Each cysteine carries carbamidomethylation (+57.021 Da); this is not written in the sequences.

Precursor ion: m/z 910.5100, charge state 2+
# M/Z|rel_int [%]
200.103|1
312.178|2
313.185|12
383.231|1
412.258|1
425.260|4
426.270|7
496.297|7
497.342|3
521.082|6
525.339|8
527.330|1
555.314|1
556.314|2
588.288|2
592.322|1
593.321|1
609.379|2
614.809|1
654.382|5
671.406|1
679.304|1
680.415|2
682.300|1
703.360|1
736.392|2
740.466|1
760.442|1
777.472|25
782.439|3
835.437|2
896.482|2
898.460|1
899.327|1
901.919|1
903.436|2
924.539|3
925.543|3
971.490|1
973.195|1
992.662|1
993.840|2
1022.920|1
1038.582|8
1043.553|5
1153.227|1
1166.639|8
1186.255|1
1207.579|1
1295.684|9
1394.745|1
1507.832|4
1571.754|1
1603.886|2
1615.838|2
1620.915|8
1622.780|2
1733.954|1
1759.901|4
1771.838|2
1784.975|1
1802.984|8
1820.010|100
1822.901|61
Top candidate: AQLLVEQNFPAIAIHR
Match confidence: 99%
PTMs: none
Molecular formula: C83H134N24O22
Monoisotopic mass: 1819.0105 Da
Error: -2.7 ppm
Explained intensity: 65%
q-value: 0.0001
Observed mass: 1819.005 Da
Stretches of unproven order: A1-Q2, H15-R16
Peak assignments:
mz,ion
200.10,b2
312.18,y2
313.19,b3
425.26,y3
426.27,b4
496.30,y4
497.34,a5
525.34,b5
609.38,y5
654.38,b6
680.42,y6
760.44,y7-NH3
777.47,y7
782.44,b7
896.48,b8
924.54,y8
925.54,y8 13C
1038.58,y9
1043.55,b9
1166.64,y10
1295.68,y11
1394.75,y12
1507.83,y13
1603.89,y14-NH3
1620.92,y14
1820.01,p

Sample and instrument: Sample source (organism): Mus musculus. Sample details: treatment: proximity-dependent biotinylation of Lima1 interactors; extract: anti-biotin antibody enrichment of biotinylated peptides. Digestion: trypsin. Mass spectrometer: timsTOF Pro. The peak lists were processed by MaxQuant, which moves fragments of known charge to their 1+ m/z.